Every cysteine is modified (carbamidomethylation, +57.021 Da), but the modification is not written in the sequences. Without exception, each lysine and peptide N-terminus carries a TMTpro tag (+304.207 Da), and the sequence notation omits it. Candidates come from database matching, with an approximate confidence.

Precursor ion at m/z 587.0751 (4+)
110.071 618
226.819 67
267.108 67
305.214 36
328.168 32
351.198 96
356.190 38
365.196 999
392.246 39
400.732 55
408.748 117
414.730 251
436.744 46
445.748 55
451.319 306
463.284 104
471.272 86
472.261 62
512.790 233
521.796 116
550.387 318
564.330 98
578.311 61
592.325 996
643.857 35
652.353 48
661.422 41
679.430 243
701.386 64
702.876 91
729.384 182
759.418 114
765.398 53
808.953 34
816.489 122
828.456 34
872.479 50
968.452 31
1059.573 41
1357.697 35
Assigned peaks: {"y1 +K": 451.319, "y2 +V": 550.387, "y3 +E": 679.430, "y4 +H": 816.489, "y4^2": 408.748, "y6 +NE": 1059.573, "y8^2 +ML": 652.353, "y9^2 +T": 702.876, "y10^2 +L": 759.418, "y11^2 +V": 808.953, "b1 +S": 392.246, "b2 +A": 463.284, "b3 +E": 592.325, "b4 +H": 729.384, "b4^2": 365.196, "b5 +V": 828.456, "b5^2": 414.730, "b6^2 +L": 471.272, "b7^2 +T": 521.796, "b9^2 +ML": 643.857, "b11^2 +NE": 765.398, "y3-H2O": 661.422, "b4-H2O^2": 356.190, "b7-H2O^2": 512.790, "b8-H2O^2": 578.311, "a3": 564.330, "a4": 701.386, "internal EH": 267.108, "immonium H": 110.071, "intact tag": 305.214}
Likeliest peptide: SAEHVLTMLNEHEVK, confident, 99%
Molecular formula: C90[13C]14H171N23[15N]4O31S
Mass error: +0.3 ppm
Matched intensity: 91%
Bond coverage: 12 of 14
Observed mass: 2344.271 Da
Residues whose order the peaks leave open: M8-L9, N10-E11

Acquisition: Proteins were cut into peptides with trypsin. The instrument in this experiment was Orbitrap Fusion Lumos.